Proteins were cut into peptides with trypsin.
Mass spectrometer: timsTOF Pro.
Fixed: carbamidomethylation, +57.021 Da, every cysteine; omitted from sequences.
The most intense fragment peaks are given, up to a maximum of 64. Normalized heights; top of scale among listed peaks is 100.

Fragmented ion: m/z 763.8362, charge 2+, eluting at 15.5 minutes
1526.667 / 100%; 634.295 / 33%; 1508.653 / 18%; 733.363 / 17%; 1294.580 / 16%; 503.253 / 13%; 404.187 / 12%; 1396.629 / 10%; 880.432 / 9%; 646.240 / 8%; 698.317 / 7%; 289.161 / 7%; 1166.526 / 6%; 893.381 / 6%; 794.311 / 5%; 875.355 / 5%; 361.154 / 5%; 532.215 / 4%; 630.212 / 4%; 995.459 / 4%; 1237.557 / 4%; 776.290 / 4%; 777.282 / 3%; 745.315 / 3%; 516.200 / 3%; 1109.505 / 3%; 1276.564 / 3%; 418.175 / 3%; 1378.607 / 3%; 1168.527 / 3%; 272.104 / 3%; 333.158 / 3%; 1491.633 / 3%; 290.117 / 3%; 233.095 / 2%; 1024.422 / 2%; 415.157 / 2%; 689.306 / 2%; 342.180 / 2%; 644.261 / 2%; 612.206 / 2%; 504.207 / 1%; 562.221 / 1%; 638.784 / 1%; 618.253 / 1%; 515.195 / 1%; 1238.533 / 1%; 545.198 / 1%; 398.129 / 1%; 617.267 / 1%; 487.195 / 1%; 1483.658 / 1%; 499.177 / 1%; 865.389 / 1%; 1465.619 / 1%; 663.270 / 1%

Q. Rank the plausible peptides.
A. MTGAGNDFVMVDNR
Match probability: 99%
Could also be: none found

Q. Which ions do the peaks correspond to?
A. 233.095 -> b2; 272.104 -> b3-H2O; 289.161 -> y2; 290.117 -> b3; 333.158 -> a4; 361.154 -> b4; 404.187 -> y3; 418.175 -> b5; 503.253 -> y4; 515.195 -> b6-NH3; 532.215 -> b6; 617.267 -> y5-NH3; 630.212 -> b7-NH3; 634.295 -> y5; 638.784 -> y12-H2O^2; 689.306 -> y13-H2O^2; 698.317 -> y13^2; 733.363 -> y6; 777.282 -> b8-NH3; 794.311 -> b8; 865.389 -> a9; 880.432 -> y7; 893.381 -> b9; 995.459 -> y8; 1024.422 -> b10; 1109.505 -> y9; 1166.526 -> y10; 1237.557 -> y11; 1276.564 -> y12-H2O; 1294.580 -> y12; 1378.607 -> y13-NH3; 1526.667 -> precursor

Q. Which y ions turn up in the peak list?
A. y2, y3, y4, y5, y6, y7, y8, y9, y10, y11, y12 and y13.

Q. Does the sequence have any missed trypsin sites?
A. Zero missed sites.

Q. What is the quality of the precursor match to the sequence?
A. Against the calculated m/z of 763.8400, the error is -4.9 ppm.